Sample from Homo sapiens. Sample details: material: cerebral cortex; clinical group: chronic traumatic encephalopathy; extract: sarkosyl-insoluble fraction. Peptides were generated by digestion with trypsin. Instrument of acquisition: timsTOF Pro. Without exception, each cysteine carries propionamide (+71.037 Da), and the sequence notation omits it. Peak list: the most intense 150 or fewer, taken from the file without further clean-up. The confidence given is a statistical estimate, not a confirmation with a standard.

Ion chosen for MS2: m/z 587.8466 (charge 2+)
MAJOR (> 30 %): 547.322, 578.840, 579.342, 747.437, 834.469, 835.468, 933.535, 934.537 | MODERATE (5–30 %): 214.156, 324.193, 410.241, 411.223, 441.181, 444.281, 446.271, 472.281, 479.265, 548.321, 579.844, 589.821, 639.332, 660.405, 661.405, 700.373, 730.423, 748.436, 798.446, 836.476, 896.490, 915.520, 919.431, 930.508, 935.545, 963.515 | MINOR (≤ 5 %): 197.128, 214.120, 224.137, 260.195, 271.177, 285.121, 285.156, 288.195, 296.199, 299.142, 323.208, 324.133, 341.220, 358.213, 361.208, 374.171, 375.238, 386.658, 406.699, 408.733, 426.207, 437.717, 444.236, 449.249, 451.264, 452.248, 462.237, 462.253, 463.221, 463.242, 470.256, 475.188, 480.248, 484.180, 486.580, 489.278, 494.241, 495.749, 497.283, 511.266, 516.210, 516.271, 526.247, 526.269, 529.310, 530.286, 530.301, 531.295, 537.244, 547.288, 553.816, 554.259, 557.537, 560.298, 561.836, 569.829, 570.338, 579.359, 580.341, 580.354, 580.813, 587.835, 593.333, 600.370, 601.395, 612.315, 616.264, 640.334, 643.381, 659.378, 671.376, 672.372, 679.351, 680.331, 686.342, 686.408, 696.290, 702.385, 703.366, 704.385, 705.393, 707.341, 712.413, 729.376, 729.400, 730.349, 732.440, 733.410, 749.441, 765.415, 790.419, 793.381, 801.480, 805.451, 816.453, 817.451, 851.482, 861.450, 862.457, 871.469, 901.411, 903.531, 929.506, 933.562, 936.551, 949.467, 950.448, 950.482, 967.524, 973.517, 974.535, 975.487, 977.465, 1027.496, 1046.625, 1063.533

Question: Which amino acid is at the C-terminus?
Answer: Arginine (R)

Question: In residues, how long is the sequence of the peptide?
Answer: Number of residues: 11.

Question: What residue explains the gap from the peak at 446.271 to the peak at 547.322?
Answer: That is a gap of 101.051, so it matches threonine (T) (residue mass 101.048).

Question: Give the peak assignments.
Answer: 375.238 [y3 +SLR], 446.271 [y4 +A], 547.322 [y5 +T], 660.405 [y6 +I], 747.437 [y7 +S], 834.469 [y8 +S], 933.535 [y9 +V], 1046.625 [y10 +I], 341.220 [b3 +QIV], 271.177 [y2-17], 358.213 [y3-17], 529.310 [y5-18], 530.286 [y5-17], 643.381 [y6-17], 730.423 [y7-17], 816.453 [y8-18], 408.733 [y8-18^2], 915.520 [y9-18], 224.137 [b2-18], 323.208 [b3-18], 324.193 [b3-17], 410.241 [b4-18], 411.223 [b4-17], 214.156 [a2], 578.840 [parent-18^2], 548.321 [y5 iso1], 579.342 [parent-18^2 iso1], 579.844 [parent-18^2 iso2], 580.341 [parent-18^2 iso3], 661.405 [y6 iso1], 748.436 [y7 iso1], 749.441 [y7 iso2], 817.451 [y8-18 iso1], 835.468 [y8 iso1], 836.476 [y8 iso2], 934.537 [y9 iso1], 935.545 [y9 iso2], 936.551 [y9 iso3]

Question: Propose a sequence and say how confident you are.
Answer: QIVSSITASLR
Conf.: 0.99

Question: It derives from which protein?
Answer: Tubulin alpha-1A chain (TUBA1A, Q71U36), residues 233 to 243; number of other genes with the same peptide: 7.

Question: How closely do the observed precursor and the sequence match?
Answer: The calculated m/z comes out at 587.8431, for an error of +5.9 ppm.

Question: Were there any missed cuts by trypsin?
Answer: No, none.

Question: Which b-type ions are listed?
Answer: b3.